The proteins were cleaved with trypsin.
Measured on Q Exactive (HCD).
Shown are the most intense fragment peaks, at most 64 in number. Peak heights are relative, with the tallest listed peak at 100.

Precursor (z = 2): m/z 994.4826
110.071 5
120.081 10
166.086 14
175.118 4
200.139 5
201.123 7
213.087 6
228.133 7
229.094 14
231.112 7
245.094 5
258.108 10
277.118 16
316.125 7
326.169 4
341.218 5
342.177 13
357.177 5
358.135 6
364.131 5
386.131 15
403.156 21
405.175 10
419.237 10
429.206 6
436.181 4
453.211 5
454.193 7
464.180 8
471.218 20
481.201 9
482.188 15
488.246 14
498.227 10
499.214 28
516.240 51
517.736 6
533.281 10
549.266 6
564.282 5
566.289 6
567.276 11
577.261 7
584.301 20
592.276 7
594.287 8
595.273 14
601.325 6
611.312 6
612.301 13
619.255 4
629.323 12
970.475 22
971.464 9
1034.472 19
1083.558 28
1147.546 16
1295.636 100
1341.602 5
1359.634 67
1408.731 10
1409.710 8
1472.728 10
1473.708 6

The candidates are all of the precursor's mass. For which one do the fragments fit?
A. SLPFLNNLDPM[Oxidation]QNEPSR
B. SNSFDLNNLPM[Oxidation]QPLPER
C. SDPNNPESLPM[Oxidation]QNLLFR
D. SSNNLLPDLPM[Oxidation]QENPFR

D, SSNNLLPDLPM[Oxidation]QENPFR. In terms of matched b and y ions, the counts are 3 for A, 2 for B, 1 for C and 11 for D.

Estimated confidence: 0.99
Peak annotations:
m/z 120.081: Imm-F
m/z 175.118: y1
m/z 316.125: int. SNN
m/z 326.169: int. LPD
m/z 341.218: int. NLL
m/z 342.177: int. NNL
m/z 386.131: b4-NH3
m/z 403.156: b4
m/z 419.237: y3
m/z 429.206: int. SNNL
m/z 488.246: a5
m/z 498.227: b5-H2O
m/z 499.214: b5-NH3
m/z 516.240: b5
m/z 517.736: y8++
m/z 533.281: y4
m/z 601.325: a6
m/z 611.312: b6-H2O
m/z 612.301: b6-NH3
m/z 629.323: b6
m/z 970.475: y8-CH4SO
m/z 1034.472: y8
m/z 1083.558: y9-CH4SO
m/z 1147.546: y9
m/z 1295.636: y11-CH4SO
m/z 1359.634: y11
m/z 1472.728: y12